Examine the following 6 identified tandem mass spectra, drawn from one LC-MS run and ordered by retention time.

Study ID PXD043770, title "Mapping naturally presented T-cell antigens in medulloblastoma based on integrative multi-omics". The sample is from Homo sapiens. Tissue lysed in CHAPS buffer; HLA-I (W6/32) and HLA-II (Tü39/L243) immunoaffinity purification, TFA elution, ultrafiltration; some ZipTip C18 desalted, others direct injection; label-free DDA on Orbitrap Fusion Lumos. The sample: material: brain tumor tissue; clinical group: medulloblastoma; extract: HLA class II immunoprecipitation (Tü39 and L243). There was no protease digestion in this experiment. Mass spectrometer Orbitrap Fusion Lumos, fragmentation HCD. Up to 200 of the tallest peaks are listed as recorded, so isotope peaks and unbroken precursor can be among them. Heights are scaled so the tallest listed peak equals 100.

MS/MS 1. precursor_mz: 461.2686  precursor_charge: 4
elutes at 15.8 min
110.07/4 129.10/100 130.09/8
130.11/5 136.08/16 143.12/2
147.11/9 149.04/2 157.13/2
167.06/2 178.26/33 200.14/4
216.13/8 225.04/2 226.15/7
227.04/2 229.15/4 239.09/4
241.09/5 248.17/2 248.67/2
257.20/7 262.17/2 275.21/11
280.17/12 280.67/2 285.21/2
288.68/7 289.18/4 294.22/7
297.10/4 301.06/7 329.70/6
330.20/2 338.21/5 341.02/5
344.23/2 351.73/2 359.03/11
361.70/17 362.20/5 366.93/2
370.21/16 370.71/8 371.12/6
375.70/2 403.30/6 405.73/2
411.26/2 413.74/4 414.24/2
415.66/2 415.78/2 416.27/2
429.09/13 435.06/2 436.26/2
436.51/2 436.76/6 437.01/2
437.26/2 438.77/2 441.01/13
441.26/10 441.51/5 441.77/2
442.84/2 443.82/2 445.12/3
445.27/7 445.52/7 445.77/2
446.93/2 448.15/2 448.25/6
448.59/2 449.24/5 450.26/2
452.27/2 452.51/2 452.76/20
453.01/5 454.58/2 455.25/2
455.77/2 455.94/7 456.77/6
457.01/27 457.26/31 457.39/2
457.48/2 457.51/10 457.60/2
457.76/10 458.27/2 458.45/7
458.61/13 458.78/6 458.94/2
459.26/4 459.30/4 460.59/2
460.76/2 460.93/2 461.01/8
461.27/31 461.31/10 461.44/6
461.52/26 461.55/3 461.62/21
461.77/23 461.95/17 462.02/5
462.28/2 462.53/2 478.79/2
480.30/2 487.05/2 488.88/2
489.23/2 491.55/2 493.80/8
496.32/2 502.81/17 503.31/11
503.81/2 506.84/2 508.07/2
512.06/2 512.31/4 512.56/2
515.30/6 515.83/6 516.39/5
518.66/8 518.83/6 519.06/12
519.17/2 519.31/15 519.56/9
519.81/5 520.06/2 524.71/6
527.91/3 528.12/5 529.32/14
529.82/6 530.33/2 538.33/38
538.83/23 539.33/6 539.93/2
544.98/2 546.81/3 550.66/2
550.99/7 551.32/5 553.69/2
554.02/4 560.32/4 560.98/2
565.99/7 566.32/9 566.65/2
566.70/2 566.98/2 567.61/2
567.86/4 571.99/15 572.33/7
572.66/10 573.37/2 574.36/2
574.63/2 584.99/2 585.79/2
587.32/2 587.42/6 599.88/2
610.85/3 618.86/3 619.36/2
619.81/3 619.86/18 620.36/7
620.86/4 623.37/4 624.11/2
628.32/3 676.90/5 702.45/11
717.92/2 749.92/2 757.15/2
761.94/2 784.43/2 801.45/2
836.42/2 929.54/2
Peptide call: KSKM(+15.99)IYASSKDAIKKK [0.99]
Mods: oxidation on M4
Error: +0.5 ppm
Observed mass: 1841.045 Da
Ion assignments: y1-H2O (129.10); y10++ (538.33); p++++ (461.27); p-NH3++++ iso1 (457.26); p-NH3++++ (457.01); p++++ iso1 (461.52); y10++ iso1 (538.83); p++++ iso2 (461.77); y11++ (619.86); y9++ (502.81); imm. Y (136.08); y15+++ (571.99); y10-H2O++ (529.32); y9++ iso1 (503.31); y6 (702.45); y2 (275.21); p-NH3++++ iso2 (457.51); y15+++ iso2 (572.66); p-NH3++++ iso3 (457.76); y1 (147.11); y1-NH3 (130.09); y9-H2O++ (493.80); b2 (216.13); y15+++ iso1 (572.33); y11++ iso1 (620.36); b15+++ (565.99); y5++ (294.22); p-CH4SO++++ (445.27); y2-H2O (257.20); p-CH4SO++++ iso1 (445.52); y10++ iso2 (539.33); y3 (403.30); y5 (587.42); p-H2O++++ (456.77); y10-H2O++ iso1 (529.82); y4 (516.39); p++++ iso3 (462.02); y1-H2O iso1 (130.11); y11++ iso2 (620.86); y8++ (459.30); b11-NH3++ (619.81); y11-H2O++ (610.85); b11++ (628.32); y6++ (351.73); b5-NH3 (587.32); y13-CH4SO++ (717.92); b3 (344.23); y9++ iso2 (503.81); y7++ (415.78); y13++ (749.92); p-CH4SO++++ iso2 (445.77); b14++ (784.43); b6-NH3++ (375.70)

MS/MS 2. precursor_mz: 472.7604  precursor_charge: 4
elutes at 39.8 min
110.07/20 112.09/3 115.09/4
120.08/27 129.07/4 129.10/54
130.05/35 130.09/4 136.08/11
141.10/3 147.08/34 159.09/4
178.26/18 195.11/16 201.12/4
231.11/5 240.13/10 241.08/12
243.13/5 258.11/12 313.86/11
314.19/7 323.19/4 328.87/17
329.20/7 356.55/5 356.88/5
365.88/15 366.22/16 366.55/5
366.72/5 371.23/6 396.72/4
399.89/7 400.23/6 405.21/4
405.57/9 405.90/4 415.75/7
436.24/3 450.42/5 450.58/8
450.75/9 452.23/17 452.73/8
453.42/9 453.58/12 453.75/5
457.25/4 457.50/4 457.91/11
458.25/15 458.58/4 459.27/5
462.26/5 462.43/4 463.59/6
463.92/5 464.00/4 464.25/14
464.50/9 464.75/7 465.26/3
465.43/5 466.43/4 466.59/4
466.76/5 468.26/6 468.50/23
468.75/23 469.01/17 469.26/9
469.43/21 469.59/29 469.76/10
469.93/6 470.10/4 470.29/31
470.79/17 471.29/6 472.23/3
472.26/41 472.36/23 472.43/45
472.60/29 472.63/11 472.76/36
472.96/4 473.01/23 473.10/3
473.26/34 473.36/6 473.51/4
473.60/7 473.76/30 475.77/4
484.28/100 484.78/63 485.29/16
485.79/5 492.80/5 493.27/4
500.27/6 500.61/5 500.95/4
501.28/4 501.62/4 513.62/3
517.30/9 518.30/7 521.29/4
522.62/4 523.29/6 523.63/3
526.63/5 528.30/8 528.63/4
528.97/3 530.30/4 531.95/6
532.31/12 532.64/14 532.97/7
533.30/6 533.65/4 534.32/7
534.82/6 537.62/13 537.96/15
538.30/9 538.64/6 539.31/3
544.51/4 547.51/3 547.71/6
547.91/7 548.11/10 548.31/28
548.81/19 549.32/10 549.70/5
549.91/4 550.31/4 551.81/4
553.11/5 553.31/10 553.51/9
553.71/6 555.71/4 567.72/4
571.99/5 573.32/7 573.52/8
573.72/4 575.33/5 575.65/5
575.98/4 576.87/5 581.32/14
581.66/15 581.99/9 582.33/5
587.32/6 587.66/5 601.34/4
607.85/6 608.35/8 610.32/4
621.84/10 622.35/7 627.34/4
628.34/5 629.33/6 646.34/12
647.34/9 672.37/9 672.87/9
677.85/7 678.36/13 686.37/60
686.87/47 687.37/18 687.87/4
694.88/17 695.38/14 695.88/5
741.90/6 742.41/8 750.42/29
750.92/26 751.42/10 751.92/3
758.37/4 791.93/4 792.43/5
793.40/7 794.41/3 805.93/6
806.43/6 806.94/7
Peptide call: TRGIFRVHQFEKIEQ [0.99]
Mods: none
Error: +0.5 ppm
From protein: Serine--tRNA ligase, cytoplasmic (SARS1, P49591)
Observed mass: 1887.012 Da
Ion assignments: b8++ (484.28); b8++ iso1 (484.78); b11++ (686.37); b11++ iso1 (686.87); p++++ (472.76); y1-NH3 (130.05); p++++ iso2 (473.26); y1 (147.08); b12++ (750.42); b9++ (548.31); imm. F (120.08); b12++ iso1 (750.92); p-NH3++++ iso1 (468.75); p-NH3++++ (468.50); p++++ iso1 (473.01); imm. H (110.07); b9++ iso1 (548.81); b11++ iso2 (687.37); p-NH3++++ iso2 (469.01); y7-H2O++ (452.23); b8++ iso2 (485.29); b6++ (366.22); b11+++ iso1 (458.25); b9+++ (365.88); b14+++ iso1 (581.66); b14+++ (581.32); y5 (646.34); y2-H2O (258.11); b11+++ (457.91); b9++ iso2 (549.32); b12++ iso2 (751.42); b10++ (621.84); b13+++ (538.30); y4 (517.30); p-NH3++++ iso3 (469.26); y5 iso1 (647.34); b14+++ iso2 (581.99); b12-NH3++ iso1 (742.41); y7-H2O++ iso1 (452.73); internal FEKI (518.30); y6 (793.40); b7++ (415.75); b11-NH3++ (677.85); y13-H2O++ (806.94); b10++ iso1 (622.35); internal EKI (371.23); b13+++ iso1 (538.64); p-H2O++++ (468.26); b12-NH3++ (741.90); y4-NH3 (500.27); internal IE (243.13); b6++ iso1 (366.72); b8++ iso3 (485.79); b12+++ (500.61); b14+++ iso3 (582.33); b5 (575.33); b11+++ iso2 (458.58); b8+++ (323.19); b12+++ iso1 (500.95); internal RVHQ (521.29); b12+++ iso2 (501.28); b8-NH3++ (475.77); y1-H2O (129.07); internal FEK (405.21); b11++ iso3 (687.87); imm. R-NH3 (112.09); b12++ iso3 (751.92)

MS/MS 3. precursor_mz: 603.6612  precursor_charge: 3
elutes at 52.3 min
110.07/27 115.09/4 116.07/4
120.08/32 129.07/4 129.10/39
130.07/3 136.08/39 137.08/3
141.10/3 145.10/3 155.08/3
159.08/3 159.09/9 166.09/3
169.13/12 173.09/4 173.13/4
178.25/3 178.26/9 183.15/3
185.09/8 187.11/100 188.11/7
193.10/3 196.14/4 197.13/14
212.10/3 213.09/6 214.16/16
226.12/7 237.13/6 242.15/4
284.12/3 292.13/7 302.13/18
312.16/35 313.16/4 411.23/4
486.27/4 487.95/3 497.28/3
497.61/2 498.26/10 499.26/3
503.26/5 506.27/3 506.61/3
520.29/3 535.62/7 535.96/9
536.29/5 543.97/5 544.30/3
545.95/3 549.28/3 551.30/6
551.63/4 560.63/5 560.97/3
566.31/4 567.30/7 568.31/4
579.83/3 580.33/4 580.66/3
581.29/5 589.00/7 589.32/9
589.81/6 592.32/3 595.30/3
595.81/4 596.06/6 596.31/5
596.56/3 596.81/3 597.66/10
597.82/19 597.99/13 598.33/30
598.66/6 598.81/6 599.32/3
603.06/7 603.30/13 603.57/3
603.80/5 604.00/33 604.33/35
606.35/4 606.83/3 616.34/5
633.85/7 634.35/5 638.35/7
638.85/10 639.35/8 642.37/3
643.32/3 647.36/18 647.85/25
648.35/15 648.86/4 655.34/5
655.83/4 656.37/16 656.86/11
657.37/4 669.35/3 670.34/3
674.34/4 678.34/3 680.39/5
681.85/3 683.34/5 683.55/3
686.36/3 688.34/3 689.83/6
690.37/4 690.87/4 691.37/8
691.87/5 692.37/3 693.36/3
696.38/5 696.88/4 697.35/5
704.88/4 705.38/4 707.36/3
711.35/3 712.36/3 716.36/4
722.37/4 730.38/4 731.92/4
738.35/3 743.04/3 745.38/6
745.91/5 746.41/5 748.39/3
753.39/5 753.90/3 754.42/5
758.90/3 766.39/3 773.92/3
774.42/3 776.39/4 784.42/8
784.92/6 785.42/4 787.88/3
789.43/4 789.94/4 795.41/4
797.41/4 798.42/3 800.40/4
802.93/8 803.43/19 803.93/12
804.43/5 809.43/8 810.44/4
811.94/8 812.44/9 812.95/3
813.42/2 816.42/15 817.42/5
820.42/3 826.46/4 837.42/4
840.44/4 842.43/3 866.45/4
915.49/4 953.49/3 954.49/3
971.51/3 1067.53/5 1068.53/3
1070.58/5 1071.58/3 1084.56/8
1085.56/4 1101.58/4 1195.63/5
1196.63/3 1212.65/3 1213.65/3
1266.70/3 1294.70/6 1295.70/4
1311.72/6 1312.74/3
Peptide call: QIWRIEGSNKVPVDPA [0.99]
Mods: none
Error: +2.0 ppm
From protein: Gelsolin (GSN, P06396)
Observed mass: 1807.962 Da
Ion assignments: y2 (187.11); internal PVD (312.16); b11-NH3++ (647.85); b10-H2O++ (597.82); b14-NH3++ (803.43); y3 (302.13); b11-H2O++ (647.36); b11++ (656.37); a2 (214.16); b11-NH3++ iso1 (648.35); internal VP (197.13); p-H2O+++ iso1 (597.99); internal VP-CO (169.13); b14-NH3++ iso1 (803.93); b11++ iso1 (656.86); p-H2O+++ (597.66); y5 (498.26); b14++ iso1 (812.44); imm. W (159.09); b14-H2O++ (802.93); b6-NH3 (809.43); internal DP-CO (185.09); b9 (1084.56); b14++ (811.94); y14++ (784.42); b4-NH3 (567.30); y2 iso1 (188.11); internal DP (213.09); b11-NH3 (1294.70); b11 (1311.72); y14++ iso1 (784.92); b5-NH3 (680.39); b13-NH3++ (745.91); b9-NH3 (1067.53); b13++ (754.42); b12-NH3++ (696.38); b14-NH3++ iso2 (804.43); b10-NH3 (1195.63); b6-NH3 iso1 (810.44); b11-NH3 iso1 (1295.70); y8-H2O++ (411.23); b12-NH3++ iso1 (696.88); b6 (826.46); y14++ iso2 (785.42); b7-NH3 (866.45); internal PVD iso1 (313.16); b9 iso1 (1085.56); b11++ iso2 (657.37); b11-NH3++ iso2 (648.86); b2 (242.15); b10 (1212.65); b10-NH3 iso1 (1196.63); b10++ (606.83); y15+++ (560.97); b8-NH3 (953.49); b8-NH3 iso1 (954.49); b9-NH3 iso1 (1068.53); y3-H2O (284.12); b14++ iso2 (812.95); y5 iso1 (499.26); b10 iso1 (1213.65)

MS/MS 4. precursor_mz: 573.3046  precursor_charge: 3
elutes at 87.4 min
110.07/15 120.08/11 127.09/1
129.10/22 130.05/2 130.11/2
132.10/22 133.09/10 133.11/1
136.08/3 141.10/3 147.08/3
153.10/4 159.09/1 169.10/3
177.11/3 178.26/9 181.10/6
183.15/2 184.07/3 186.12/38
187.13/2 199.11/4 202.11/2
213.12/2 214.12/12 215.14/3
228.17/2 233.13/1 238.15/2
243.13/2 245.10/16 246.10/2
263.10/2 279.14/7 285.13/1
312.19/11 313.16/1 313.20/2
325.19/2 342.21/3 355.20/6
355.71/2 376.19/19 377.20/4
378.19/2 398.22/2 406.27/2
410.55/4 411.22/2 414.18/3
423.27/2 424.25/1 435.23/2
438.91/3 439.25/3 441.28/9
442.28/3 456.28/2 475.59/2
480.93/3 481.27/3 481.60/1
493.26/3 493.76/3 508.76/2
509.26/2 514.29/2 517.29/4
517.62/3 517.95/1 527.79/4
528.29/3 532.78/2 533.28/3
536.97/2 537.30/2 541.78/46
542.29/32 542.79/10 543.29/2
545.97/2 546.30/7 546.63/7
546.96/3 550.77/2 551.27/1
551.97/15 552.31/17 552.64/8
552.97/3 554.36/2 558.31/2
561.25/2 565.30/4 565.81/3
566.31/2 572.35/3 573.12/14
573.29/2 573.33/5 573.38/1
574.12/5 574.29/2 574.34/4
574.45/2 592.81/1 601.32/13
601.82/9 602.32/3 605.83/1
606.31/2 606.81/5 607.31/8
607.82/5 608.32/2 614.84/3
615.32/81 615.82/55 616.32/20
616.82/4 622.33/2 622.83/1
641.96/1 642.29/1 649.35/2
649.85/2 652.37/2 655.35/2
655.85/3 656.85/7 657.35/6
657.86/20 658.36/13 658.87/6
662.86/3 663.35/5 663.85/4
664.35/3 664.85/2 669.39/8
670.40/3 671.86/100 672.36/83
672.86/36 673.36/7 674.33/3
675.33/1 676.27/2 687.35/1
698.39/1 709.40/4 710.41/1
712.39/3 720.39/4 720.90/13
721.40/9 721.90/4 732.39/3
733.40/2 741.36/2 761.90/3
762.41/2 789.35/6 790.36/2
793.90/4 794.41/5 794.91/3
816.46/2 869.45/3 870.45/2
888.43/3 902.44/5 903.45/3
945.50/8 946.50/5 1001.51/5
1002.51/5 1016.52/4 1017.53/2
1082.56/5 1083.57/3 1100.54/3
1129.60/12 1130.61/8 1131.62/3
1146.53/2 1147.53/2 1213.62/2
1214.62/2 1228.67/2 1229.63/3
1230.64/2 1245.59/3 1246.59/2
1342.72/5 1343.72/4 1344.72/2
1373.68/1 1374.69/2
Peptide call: NVKVLDFEHFLPM(+15.99)L [0.99]
Mods: oxidation on M13
Error: +0.6 ppm
From protein: Myosin light polypeptide 6 (MYL6, P60660)
Observed mass: 1716.892 Da
Ion assignments: b11++ (671.86); b11++ iso1 (672.36); b10++ (615.32); b10++ iso1 (615.82); b9++ (541.78); a2 (186.12); b11++ iso2 (672.86); b9++ iso1 (542.29); y1 (132.10); b10++ iso2 (616.32); y3 (376.19); p-CH4SO+++ iso1 (552.31); internal PM(+15.99) (245.10); imm. H (110.07); p-CH4SO+++ (551.97); b2 (214.12); y3-CH4SO (312.19); imm. F (120.08); b9++ iso2 (542.79); b4 (441.28); b6 (669.39); b8 (945.50); p-CH4SO+++ iso2 (552.64); b11++ iso3 (673.36); y2 (279.14); b11 (1342.72); y7 (902.44); b8 iso1 (946.50); b10-NH3++ (606.81); b11-NH3++ (663.35); b13++ iso1 (794.41); b9 (1082.56); b13++ (793.90); b11 iso1 (1343.72); b11-NH3++ iso1 (663.85); y6-CH4SO (709.40); b12++ (720.39); y3 iso1 (377.20); b10++ iso3 (616.82); internal FEH (414.18); b11-NH3++ iso2 (664.35); y2-CH4SO (215.14); b6 iso1 (670.40); y5-CH4SO (572.35); b11-H2O++ (662.86); b3 (342.21); b10 (1229.63); y9-CH4SO (1100.54); y7 iso1 (903.45); b9 iso1 (1083.57); b9-NH3++ (533.28); b13++ iso2 (794.91); b4 iso1 (442.28); p-CH4SO+++ iso3 (552.97); b10 iso1 (1230.64); y3-CH4SO iso1 (313.20); internal HFL (398.22); a2 iso1 (187.13); internal VK (228.17); b11-NH3++ iso3 (664.85); internal DF (263.10); y9-H2O iso1 (1147.53); y9-H2O (1146.53); internal KVLD (456.28); y10-CH4SO iso1 (1214.62); b9++ iso3 (543.29); b3-NH3 (325.19); b11 iso2 (1344.72); b4-H2O (423.27); b6-NH3 (652.37); y10-CH4SO (1213.62); b5 (554.36); internal FEHF (561.25); b10-H2O++ (606.31); internal PM(+15.99) iso1 (246.10); b9-H2O++ (532.78); b7 (816.46); b4-NH3 (424.25); y6-CH4SO iso1 (710.41); internal HF (285.13); y1 iso1 (133.11)

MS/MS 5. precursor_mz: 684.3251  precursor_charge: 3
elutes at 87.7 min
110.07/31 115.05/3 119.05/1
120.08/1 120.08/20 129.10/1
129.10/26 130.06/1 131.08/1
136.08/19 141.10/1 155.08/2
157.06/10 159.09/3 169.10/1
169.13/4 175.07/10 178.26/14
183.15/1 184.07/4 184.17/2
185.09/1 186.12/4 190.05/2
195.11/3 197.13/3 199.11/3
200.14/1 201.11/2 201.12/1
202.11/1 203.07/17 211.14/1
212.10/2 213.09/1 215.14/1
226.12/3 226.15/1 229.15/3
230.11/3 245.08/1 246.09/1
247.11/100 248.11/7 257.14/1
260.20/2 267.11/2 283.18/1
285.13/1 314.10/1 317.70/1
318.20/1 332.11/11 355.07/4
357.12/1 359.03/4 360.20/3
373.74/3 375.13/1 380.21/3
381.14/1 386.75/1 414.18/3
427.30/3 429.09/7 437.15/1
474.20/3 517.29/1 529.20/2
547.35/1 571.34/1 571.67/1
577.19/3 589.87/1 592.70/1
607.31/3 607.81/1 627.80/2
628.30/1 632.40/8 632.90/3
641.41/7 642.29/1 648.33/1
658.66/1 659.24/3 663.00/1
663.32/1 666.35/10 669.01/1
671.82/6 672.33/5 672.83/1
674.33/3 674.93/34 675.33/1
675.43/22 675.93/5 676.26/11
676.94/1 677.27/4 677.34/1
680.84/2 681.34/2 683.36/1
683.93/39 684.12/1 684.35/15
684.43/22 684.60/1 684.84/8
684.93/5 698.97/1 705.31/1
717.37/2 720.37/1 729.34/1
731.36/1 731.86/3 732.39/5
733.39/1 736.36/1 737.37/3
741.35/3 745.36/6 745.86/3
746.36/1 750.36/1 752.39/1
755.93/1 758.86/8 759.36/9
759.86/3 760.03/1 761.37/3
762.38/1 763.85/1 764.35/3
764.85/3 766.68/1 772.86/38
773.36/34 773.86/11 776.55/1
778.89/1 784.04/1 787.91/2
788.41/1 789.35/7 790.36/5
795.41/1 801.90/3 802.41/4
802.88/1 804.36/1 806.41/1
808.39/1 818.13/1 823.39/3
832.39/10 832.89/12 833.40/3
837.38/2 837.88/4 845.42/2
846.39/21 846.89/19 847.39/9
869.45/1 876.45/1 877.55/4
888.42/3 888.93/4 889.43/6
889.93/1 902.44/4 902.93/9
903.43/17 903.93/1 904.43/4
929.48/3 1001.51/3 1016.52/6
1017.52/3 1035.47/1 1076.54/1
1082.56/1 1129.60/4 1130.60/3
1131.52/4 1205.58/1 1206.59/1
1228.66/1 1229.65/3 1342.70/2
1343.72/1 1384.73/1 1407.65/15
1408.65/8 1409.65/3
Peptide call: SDEMNVKVLDFEHFLPM [0.99]
Mods: none
Error: -0.3 ppm
From protein: Myosin light polypeptide 6 (MYL6, P60660)
Observed mass: 2049.953 Da
Ion assignments: y2 (247.11); b13++ (772.86); b13++ iso1 (773.36); imm. H (110.07); b14++ (846.39); imm. F (120.08); b14++ iso1 (846.89); b8 (903.43); b2 (203.07); b12 (1407.65); b3 (332.11); b6 (676.26); b13++ iso2 (773.86); a2 (175.07); b15++ (902.93); b14++ iso2 (847.39); b12 iso1 (1408.65); y2 iso1 (248.11); b9 (1016.52); b10 (1131.52); b8 iso1 (904.43); b6 iso1 (677.27); b14-NH3++ (837.88); b13-NH3++ iso1 (764.85); b12 iso2 (1409.65); b9 iso1 (1017.52); b6-NH3 (659.24); b13-NH3++ (764.35); y3 (360.20); internal FEH (414.18); internal EMNV (474.20); b5 (577.19); internal EH (267.11); internal DFEH (529.20); b14-H2O++ (837.38); internal MN (246.09); internal LP (211.14); internal DE (245.08); b7 (804.36); y8 (1035.47); internal HF-CO (257.14); internal EMN (375.13); internal HF (285.13); internal LP-CO (183.15); internal EMN-H2O (357.12); b13-H2O++ (763.85); b3-H2O (314.10)

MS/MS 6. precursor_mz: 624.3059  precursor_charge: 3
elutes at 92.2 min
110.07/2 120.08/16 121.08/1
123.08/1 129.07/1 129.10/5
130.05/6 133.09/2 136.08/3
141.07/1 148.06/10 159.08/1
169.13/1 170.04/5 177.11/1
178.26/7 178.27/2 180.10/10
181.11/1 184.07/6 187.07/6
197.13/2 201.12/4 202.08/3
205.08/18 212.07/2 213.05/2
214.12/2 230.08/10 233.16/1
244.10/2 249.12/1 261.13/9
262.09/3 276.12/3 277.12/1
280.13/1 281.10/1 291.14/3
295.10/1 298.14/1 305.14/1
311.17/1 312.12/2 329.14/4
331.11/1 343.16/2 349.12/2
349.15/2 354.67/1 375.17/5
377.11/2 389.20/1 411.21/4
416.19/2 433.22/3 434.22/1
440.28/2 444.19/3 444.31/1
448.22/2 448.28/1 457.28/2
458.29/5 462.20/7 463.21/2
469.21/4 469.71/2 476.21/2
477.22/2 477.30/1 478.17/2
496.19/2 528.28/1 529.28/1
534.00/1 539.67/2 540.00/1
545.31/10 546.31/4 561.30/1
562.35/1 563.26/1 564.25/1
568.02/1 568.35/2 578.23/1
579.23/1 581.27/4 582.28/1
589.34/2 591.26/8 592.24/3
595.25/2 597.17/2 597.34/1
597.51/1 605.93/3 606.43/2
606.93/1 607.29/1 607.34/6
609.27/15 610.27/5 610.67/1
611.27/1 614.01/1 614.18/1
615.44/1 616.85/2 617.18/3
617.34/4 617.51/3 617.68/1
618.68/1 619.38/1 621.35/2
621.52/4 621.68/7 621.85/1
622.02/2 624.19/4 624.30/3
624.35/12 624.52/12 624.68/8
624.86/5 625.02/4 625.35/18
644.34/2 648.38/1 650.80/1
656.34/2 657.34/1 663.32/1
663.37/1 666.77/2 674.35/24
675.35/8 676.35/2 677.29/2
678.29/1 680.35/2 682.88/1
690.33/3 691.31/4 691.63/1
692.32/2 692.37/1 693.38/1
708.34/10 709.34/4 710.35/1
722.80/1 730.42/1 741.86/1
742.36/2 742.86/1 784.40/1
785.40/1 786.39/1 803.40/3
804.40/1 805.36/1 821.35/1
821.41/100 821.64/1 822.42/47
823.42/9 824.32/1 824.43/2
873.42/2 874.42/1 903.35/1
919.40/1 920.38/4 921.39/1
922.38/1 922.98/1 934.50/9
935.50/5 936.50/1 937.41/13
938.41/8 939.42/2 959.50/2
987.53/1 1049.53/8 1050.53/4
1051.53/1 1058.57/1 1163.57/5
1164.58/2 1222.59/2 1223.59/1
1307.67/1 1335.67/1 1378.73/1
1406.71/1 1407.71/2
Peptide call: IM(+15.99)NSFVNDIFERIAGE [0.99]
Mods: oxidation on M2
Error: +1.5 ppm
Observed mass: 1869.896 Da
Ion assignments: y7 (821.41); y7 iso1 (822.42); y6 (674.35); y2 (205.08); imm. F (120.08); b5 (609.27); b8 (937.41); internal ND (230.08); b6 (708.34); y1 (148.06); y5 (545.31); y8 (934.50); y7 iso2 (823.42); b2 (261.13); y6 iso1 (675.35); b8 iso1 (938.41); b5-H2O (591.26); y9 (1049.53); b4 (462.20); internal NS-H2O (184.07); y1-H2O (130.05); y2-H2O (187.07); b3 (375.17); b5 iso1 (610.27); y10 (1163.57); y8 iso1 (935.50); internal IFER (546.31); b6-NH3 (691.31); a5 (581.27); y7++ (411.21); b6 iso1 (709.34); y9 iso1 (1050.53); internal VND (329.14); b8-NH3 (920.38); internal FER (433.22); b5-NH3 (592.24); internal M(+15.99)N (262.09); p+++ (624.30); b4-H2O (444.19); b6-H2O (690.33); internal NS (202.08); y7-H2O (803.40); y3 (276.12); b6-CH4SO (644.34); internal M(+15.99)NSF (496.19); y6-H2O (656.34); y10 iso1 (1164.58); internal M(+15.99)NS (349.12); y6 iso2 (676.35); internal NSF (349.15); a6 (680.35); b8 iso2 (939.42); b4 iso1 (463.21); internal VN (214.12); b6-NH3 iso1 (692.32); b8-CH4SO (873.42); internal NSFV (448.22); internal NDI (343.16); internal FVND (476.21); y7 iso3 (824.43); b2-CH4SO (197.13); y8 iso2 (936.50); y7-H2O iso1 (804.40); y9 iso2 (1051.53); internal FE (277.12); y4 (389.20); a5 iso1 (582.28); b8-NH3 iso1 (921.39); internal M(+15.99)NS-H2O (331.11); imm. F iso1 (121.08); b3-CH4SO (311.17); internal FE-CO (249.12); b5 iso2 (611.27); y6-H2O iso1 (657.34); b12++ (741.86); b8-H2O (919.40); b8-CH4SO iso1 (874.42); internal FER iso1 (434.22); b7-NH3 (805.36); y5-NH3 (528.28); internal AG (129.07)